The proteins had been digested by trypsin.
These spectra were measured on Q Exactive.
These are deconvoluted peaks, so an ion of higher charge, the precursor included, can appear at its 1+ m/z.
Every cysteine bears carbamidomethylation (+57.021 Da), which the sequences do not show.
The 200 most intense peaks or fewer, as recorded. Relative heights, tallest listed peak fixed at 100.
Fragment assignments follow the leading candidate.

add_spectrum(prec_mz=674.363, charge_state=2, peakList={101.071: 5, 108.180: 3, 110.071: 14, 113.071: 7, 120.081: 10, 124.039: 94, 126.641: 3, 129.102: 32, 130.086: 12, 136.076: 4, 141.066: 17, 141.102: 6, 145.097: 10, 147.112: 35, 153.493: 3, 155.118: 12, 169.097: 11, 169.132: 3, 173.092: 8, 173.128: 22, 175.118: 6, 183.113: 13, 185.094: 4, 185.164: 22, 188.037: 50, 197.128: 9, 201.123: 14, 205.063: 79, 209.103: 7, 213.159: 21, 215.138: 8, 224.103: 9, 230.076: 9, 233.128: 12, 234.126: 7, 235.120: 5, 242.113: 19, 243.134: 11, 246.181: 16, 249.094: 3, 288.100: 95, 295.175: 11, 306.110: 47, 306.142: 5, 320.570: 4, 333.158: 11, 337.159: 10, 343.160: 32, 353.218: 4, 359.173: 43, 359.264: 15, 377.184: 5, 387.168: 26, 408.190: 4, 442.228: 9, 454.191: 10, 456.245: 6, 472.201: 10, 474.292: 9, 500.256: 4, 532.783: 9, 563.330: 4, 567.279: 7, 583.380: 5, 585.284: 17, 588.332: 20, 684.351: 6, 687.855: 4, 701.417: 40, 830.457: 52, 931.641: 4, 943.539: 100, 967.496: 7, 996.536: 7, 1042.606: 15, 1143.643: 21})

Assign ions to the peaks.
147.112 y1, 246.181 y2, 359.264 y3, 474.292 y4, 588.332 y5, 701.417 y6, 830.457 y7, 943.539 y8, 1042.606 y9, 1143.643 y10, 205.063 b2, 306.110 b3, 129.102 y1-18, 130.086 y1-17, 563.330 y10-18^2+, 141.066 b2-64, 242.113 b3-64, 288.100 b3-18, 387.168 b4-18, 500.256 b5-18, 173.128 int TV-28, 183.113 int TV-18, 185.164 int VL-28, 201.123 int TV, 213.159 int VL, 215.138 int LE-28, 230.076 int ND, 243.134 int LE, 343.160 int LND, 442.228 int NDLV, 456.245 int LNDL, 472.201 int ELND

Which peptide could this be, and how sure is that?
GM[Oxidation]TVLELNDLVK (firm)

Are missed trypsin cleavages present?
No missed sites.

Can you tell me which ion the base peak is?
m/z 943.539 = y8; the last 8 residues (LELNDLVK), charge 1+.

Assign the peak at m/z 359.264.
Ion y3 is the peak at m/z 359.264: the last 3 residues (LVK), charge 1+.

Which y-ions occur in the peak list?
y1, y2, y3, y4, y5, y6, y7, y8, y9 and y10.